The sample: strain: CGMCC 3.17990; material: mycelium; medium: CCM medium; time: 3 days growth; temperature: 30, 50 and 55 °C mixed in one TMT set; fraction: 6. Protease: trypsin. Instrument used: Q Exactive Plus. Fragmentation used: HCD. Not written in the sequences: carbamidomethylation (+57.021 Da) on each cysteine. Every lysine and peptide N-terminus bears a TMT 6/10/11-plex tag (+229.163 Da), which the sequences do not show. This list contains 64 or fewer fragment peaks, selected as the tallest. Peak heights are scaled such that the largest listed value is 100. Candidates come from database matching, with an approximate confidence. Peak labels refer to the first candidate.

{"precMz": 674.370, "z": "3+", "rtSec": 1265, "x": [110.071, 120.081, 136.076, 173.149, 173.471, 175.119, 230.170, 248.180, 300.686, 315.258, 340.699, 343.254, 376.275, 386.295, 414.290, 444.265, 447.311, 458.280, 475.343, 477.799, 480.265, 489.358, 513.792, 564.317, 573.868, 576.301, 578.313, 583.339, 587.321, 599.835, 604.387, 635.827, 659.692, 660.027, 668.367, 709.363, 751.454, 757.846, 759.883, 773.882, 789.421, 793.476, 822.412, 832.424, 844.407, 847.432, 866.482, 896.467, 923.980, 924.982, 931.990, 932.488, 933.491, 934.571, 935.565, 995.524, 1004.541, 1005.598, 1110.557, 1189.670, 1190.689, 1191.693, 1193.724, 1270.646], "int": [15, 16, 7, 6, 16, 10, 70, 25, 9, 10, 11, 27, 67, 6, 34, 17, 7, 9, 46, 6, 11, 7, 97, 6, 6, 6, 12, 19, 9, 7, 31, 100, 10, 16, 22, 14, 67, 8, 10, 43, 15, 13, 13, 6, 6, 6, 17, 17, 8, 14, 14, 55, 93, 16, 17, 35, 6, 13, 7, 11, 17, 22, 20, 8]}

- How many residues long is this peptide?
  The peptide is 13 residues long.

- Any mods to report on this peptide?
  Modifications to report: none.

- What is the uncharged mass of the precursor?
  2020.088 Da. Working: subtract the proton mass 1.00728 from the m/z, then multiply by 3.

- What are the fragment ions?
  376.275 = y1 | 475.343 = y2 | 604.387 = y3 | 751.454 = y4 | 866.482 = y5 | 995.524 = y6 | 1110.557 = y7 | 789.421 = y11++ | 444.265 = b2 | 300.686 = b3++ | 513.792 = b7++ | 578.313 = b8++ | 1270.646 = b9 | 635.827 = b9++ | 709.363 = b10++ | 773.882 = b11++ | 583.339 = b3-NH3 | 340.699 = b4-NH3++ | 793.476 = b5-NH3 | 668.367 = precursor-H2O+++ | 120.081 = immonium F | 230.170 = cleaved tag

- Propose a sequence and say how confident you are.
  VDRPLTDEDFEVK (confident, 99%)